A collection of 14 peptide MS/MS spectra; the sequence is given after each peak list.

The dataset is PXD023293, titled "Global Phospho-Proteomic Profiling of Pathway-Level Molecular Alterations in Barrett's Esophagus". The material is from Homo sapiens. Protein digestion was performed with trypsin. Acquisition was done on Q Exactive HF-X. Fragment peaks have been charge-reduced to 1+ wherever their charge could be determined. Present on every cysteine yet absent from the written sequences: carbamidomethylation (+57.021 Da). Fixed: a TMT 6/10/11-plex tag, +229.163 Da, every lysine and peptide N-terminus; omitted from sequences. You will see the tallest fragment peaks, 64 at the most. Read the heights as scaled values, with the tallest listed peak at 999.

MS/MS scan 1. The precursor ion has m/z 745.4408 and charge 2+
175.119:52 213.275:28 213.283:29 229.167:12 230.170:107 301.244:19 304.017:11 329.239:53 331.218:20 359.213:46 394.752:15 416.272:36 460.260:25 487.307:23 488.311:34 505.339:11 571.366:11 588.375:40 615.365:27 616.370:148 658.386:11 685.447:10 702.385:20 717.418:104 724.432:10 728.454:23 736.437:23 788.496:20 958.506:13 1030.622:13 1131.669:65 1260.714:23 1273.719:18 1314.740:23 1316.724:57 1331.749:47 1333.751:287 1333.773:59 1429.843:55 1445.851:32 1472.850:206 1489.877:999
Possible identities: {"ETLEQQKR": "90%"}
Bond coverage: 5 of 7
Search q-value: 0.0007
Protein: Coatomer subunit alpha (COPA, P53621)
Species: Homo sapiens
Marked peaks: y1 = 175.119, y4 = 788.496, y4^2 = 394.752, y6 = 1030.622, y7 = 1131.669, b1 = 359.213, b2 = 460.260, b4 = 702.385, b6 = 958.506, b7^2 = 658.386, a1 = 331.218, p-H2O^2 = 736.437, p = 1489.877, tag ion = 230.170

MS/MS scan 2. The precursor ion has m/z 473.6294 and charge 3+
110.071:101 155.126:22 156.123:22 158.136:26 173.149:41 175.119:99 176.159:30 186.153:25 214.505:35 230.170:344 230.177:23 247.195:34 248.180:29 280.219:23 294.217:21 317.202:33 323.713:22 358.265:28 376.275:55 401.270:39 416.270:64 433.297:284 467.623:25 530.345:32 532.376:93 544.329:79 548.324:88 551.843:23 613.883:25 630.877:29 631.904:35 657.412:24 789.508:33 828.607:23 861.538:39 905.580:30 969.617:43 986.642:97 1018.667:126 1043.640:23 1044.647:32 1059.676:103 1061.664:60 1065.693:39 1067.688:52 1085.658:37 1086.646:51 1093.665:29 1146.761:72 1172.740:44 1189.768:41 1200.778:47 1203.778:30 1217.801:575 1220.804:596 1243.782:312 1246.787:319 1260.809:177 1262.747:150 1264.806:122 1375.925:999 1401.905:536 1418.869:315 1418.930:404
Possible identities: {"SVQLTEKR": "90%"}
Bond coverage: 6 of 7
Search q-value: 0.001
Protein: Complement C3 (C3, P01024)
Species: Homo sapiens
Marked peaks: y1 = 175.119, y2 = 532.376, y7^2 = 551.843, b1 = 317.202, b2 = 416.270, b3 = 544.329, b4 = 657.412, y7-NH3 = 1085.658, b7-H2O^2 = 613.883, p-H2O^3 = 467.623, p = 1418.869, tag ion = 230.170

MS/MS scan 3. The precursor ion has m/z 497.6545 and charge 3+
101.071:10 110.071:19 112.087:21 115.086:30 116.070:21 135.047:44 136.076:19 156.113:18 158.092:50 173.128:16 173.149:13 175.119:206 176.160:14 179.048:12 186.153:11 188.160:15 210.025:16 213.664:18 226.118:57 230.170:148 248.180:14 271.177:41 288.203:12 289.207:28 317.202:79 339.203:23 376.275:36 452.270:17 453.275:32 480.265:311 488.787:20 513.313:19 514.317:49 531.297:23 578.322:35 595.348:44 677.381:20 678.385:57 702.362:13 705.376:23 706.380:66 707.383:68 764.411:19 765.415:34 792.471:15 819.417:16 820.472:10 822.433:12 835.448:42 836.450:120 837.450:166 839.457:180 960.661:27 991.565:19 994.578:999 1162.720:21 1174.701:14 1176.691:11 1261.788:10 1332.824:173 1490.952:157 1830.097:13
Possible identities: {"VSDNIKK": "90%"}
Bond coverage: 3 of 6
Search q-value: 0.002
Protein: Ribosome quality control complex subunit NEMF (NEMF, O60524)
Species: Homo sapiens
Marked peaks: y1 = 376.275, y4 = 960.661, y6 = 1162.720, b3 = 531.297, p = 1490.952, tag ion = 230.170

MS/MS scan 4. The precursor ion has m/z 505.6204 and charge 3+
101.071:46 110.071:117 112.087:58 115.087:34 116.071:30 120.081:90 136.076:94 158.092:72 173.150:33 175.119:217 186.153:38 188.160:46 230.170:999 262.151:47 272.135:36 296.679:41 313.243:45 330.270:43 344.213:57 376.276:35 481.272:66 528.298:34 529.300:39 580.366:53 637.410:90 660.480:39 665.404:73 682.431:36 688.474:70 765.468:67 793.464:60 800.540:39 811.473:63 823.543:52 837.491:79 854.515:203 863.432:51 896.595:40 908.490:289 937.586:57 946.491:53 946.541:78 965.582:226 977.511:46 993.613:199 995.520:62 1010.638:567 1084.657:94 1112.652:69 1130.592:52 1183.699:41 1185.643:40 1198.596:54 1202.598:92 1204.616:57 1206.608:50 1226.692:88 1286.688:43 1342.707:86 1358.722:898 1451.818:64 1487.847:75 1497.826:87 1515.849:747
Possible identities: {"TKYNFNNR": "90%"}
Bond coverage: 5 of 7
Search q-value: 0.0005
Protein: Xaa-Pro aminopeptidase 1 (XPNPEP1, Q9NQW7)
Species: Homo sapiens
Marked peaks: y1 = 175.119, b2 = 688.474, b4 = 965.582, b5 = 1112.652, b6 = 1226.692, y1-NH3 = 158.092, y2-NH3 = 272.135, a2 = 660.480, a3 = 823.543, a4 = 937.586, a5 = 1084.657, R-NH3 immonium = 112.087, F immonium = 120.081, Y immonium = 136.076, tag ion = 230.170

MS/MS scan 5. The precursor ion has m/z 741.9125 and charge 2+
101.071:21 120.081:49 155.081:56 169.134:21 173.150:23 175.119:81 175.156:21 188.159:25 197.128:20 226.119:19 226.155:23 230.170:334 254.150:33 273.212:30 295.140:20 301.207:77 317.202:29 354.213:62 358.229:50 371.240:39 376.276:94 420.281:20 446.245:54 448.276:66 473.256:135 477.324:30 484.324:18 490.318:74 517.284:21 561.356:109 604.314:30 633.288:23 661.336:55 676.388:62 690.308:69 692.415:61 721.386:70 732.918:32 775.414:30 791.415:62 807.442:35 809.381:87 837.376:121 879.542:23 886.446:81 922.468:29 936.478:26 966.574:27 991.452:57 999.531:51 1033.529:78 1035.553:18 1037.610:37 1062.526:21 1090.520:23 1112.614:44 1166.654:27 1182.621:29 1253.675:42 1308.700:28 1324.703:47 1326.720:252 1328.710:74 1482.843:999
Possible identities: {"AFLDDTNTK": "99%"}
Bond coverage: 7 of 8
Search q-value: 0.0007
Protein: Dedicator of cytokinesis protein 9 (DOCK9, Q9BZ29)
Species: Homo sapiens
Marked peaks: y1 = 376.276, y2 = 477.324, y4 = 692.415, y5 = 807.442, y6 = 922.468, y7 = 1035.553, y8 = 1182.621, b1 = 301.207, b2 = 448.276, b3 = 561.356, b4 = 676.388, b5 = 791.415, b8-NH3 = 1090.520, a1 = 273.212, a2 = 420.281, F immonium = 120.081, tag ion = 230.170

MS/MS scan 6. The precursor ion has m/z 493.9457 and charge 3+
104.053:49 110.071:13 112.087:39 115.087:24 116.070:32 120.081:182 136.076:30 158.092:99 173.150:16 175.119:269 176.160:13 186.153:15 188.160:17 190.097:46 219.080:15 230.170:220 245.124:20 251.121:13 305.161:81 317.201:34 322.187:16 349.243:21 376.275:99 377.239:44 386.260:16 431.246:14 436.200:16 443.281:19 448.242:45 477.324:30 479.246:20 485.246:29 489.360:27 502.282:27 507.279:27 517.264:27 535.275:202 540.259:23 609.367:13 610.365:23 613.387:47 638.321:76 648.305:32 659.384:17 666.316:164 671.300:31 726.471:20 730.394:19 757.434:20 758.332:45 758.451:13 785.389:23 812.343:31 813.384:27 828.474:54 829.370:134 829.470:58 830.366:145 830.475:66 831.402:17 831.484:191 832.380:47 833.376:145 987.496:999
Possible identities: {"NSALDTCIK": "90%"}
Bond coverage: 5 of 8
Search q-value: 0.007
Protein: Plasmalemma vesicle-associated protein (PLVAP, Q9BX97)
Species: Homo sapiens
Marked peaks: y1 = 376.275, y2 = 489.360, b2 = 431.246, b3 = 502.282, b5 = 730.394, tag ion = 230.170

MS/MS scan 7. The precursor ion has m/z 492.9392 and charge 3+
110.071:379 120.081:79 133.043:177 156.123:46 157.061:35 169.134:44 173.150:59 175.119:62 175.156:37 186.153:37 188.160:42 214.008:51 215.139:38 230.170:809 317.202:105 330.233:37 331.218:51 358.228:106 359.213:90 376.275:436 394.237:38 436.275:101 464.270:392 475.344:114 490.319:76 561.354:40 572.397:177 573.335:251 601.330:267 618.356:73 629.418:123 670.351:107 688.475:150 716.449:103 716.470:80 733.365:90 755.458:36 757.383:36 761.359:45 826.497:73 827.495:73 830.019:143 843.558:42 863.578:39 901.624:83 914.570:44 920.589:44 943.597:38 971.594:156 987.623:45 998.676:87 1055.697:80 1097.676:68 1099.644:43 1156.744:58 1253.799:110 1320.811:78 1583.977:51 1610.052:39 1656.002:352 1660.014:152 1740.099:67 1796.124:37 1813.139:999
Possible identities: {"SFHCSGPVK": "99%"}
Bond coverage: 8 of 8
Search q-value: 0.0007
Protein: Transmembrane protein 87B (TMEM87B, Q96K49)
Species: Homo sapiens
Marked peaks: y1 = 376.275, y2 = 475.344, y3 = 572.397, y4 = 629.418, y5 = 716.449, b1 = 317.202, b2 = 464.270, b3 = 601.330, b4 = 761.359, a2 = 436.275, a3 = 573.335, a4 = 733.365, H immonium = 110.071, F immonium = 120.081, C(cam) immonium = 133.043, tag ion = 230.170

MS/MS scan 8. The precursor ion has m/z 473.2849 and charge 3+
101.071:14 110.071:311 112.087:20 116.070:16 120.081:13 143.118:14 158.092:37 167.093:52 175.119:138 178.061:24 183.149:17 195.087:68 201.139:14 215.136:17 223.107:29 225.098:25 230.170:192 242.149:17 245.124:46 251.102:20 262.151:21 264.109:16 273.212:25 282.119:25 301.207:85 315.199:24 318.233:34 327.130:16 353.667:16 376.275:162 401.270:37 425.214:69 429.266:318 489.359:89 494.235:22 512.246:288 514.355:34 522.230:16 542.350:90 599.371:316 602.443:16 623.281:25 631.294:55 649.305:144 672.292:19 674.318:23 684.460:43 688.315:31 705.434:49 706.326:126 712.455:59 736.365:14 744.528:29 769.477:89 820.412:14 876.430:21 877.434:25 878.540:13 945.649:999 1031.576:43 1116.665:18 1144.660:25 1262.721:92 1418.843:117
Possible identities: {"EEADKLVR": "90%"}
Bond coverage: 4 of 7
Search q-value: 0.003
Protein: Heterogeneous nuclear ribonucleoprotein U-like protein 1 (HNRNPUL1, Q9BUJ2)
Species: Homo sapiens
Marked peaks: y1 = 175.119, y4 = 744.528, b4 = 674.318, b5 = 1031.576, b6 = 1144.660, y1-NH3 = 158.092, a6 = 1116.665, R-NH3 immonium = 112.087, tag ion = 230.170

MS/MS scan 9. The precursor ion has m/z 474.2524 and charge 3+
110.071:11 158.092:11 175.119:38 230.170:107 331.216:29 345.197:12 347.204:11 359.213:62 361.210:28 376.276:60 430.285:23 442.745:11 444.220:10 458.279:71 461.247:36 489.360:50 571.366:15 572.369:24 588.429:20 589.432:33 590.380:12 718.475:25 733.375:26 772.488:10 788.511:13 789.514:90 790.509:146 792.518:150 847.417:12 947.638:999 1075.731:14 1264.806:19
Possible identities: {"MVTGDNINTAR": "90%"}
Bond coverage: 6 of 10
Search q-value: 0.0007
Marked peaks: y1 = 175.119, y3 = 347.204, y4 = 461.247, b1 = 361.210, b5 = 733.375, b6 = 847.417, y1-NH3 = 158.092, y4-NH3 = 444.220, tag ion = 230.170

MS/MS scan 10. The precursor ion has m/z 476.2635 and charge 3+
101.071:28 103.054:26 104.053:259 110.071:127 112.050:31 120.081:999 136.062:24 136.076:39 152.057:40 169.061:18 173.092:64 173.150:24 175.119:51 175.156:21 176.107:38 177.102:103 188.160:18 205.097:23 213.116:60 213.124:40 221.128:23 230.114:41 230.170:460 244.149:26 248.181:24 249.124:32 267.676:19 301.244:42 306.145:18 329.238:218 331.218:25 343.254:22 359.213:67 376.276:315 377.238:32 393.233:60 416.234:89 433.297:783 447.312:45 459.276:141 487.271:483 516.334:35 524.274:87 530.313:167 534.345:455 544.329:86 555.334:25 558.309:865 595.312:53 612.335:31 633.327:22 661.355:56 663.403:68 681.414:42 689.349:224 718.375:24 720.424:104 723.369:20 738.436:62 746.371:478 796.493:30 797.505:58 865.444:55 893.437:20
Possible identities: {"EGAAMGFTGK": "99%"}
Bond coverage: 9 of 9
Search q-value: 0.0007
Protein: Citramalyl-CoA lyase, mitochondrial (CLYBL, Q8N0X4)
Species: Homo sapiens
Marked peaks: y1 = 376.276, y2 = 433.297, y3 = 534.345, y3^2 = 267.676, y4 = 681.414, y5 = 738.436, b1 = 359.213, b2 = 416.234, b3 = 487.271, b4 = 558.309, b5 = 689.349, b6 = 746.371, b7 = 893.437, y3-H2O = 516.334, y4-H2O = 663.403, y5-H2O = 720.424, a1 = 331.218, a3 = 459.276, a4 = 530.313, a5 = 661.355, a6 = 718.375, a7 = 865.444, int. GF-CO = 177.102, int. GF = 205.097, int. FT-CO = 221.128, int. FT = 249.124, int. GFT = 306.145, M immonium = 104.053, F immonium = 120.081, tag ion = 230.170

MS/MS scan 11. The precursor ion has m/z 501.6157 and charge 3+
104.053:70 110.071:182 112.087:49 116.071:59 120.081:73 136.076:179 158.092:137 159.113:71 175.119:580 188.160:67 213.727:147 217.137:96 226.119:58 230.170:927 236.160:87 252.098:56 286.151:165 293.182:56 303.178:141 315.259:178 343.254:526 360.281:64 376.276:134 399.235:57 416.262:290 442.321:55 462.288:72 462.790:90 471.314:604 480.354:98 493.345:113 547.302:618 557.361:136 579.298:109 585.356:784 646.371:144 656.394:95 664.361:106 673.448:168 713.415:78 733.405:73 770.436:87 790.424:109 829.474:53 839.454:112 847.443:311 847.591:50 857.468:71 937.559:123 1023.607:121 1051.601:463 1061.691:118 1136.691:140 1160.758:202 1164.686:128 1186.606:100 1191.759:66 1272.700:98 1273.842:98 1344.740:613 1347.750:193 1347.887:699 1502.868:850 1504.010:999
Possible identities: {"IQNAGGSVMIQR": "99%"}
Bond coverage: 11 of 11
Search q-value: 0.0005
Marked peaks: y1 = 175.119, y2 = 303.178, y3 = 416.262, y4 = 547.302, y5 = 646.371, y6 = 733.405, y7 = 790.424, y8 = 847.443, b1 = 343.254, b2 = 471.314, b3 = 585.356, b4 = 656.394, b5 = 713.415, b6 = 770.436, b7 = 857.468, y1-NH3 = 158.092, y2-NH3 = 286.151, y3-NH3 = 399.235, b7-H2O = 839.454, a1 = 315.259, a3 = 557.361, a7 = 829.474, M immonium = 104.053, R-NH3 immonium = 112.087, tag ion = 230.170

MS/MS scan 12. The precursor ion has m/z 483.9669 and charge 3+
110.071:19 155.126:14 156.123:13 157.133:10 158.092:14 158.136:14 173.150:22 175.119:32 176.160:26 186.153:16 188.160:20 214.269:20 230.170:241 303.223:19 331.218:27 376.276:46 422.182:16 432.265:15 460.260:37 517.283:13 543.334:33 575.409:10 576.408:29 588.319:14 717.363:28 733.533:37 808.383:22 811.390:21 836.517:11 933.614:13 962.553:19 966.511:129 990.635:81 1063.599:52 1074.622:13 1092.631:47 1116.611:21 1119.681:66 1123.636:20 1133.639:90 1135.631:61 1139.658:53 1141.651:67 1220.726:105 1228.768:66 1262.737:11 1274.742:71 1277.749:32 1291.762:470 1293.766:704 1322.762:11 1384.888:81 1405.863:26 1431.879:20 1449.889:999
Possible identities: {"TEGAEKK": "90%"}
Bond coverage: 6 of 6
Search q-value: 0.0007
Protein: 14-3-3 protein zeta/delta (YWHAZ, P63104)
Species: Homo sapiens
Marked peaks: y1 = 376.276, y2 = 733.533, y4 = 933.614, y5 = 990.635, y6 = 1119.681, b1 = 331.218, b2 = 460.260, b3 = 517.283, b4 = 588.319, b5 = 717.363, b6 = 1074.622, a1 = 303.223, a2 = 432.265, p = 1449.889, tag ion = 230.170

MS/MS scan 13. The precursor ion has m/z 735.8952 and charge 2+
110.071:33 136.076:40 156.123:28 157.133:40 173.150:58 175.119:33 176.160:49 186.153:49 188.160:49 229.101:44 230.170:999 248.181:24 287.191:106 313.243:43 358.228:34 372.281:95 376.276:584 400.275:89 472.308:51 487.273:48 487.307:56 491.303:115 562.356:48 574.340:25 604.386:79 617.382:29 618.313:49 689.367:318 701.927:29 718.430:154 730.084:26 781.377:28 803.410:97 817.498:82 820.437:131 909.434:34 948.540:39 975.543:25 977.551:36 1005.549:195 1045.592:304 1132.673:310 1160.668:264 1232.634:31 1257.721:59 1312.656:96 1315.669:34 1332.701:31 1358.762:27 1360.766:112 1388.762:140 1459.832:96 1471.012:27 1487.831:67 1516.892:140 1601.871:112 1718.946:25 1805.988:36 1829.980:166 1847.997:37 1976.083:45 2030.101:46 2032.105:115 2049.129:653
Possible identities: {"QEMYQWK": "90%"}
Bond coverage: 6 of 6
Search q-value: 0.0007
Protein: Polyunsaturated fatty acid lipoxygenase ALOX15B (ALOX15B, O15296)
Species: Homo sapiens
Marked peaks: y1 = 376.276, y2 = 562.356, b1 = 358.228, b2 = 487.273, b3 = 618.313, b4 = 781.377, b5 = 909.434, Y immonium = 136.076, tag ion = 230.170

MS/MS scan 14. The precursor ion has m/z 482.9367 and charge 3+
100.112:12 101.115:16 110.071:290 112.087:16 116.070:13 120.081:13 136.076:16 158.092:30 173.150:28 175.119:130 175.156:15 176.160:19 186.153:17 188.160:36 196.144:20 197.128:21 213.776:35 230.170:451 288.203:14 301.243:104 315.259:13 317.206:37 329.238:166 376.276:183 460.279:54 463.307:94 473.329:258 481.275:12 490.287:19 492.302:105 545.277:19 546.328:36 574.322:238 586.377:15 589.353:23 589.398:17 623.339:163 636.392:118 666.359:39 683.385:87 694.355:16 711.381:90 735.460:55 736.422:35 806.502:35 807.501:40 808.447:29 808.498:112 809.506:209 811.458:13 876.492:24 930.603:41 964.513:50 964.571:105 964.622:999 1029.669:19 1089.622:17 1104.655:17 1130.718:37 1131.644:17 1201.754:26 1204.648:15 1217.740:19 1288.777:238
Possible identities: {"VMNHICSK": "99%"}
Bond coverage: 7 of 7
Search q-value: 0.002
Protein: Afamin (AFM, P43652)
Species: Homo sapiens
Marked peaks: y1 = 376.276, y2 = 463.307, y3 = 623.339, y4 = 736.422, b1 = 329.238, b2 = 460.279, b3 = 574.322, b4 = 711.381, b4-NH3 = 694.355, a1 = 301.243, a3 = 546.328, a4 = 683.385, H immonium = 110.071, tag ion = 230.170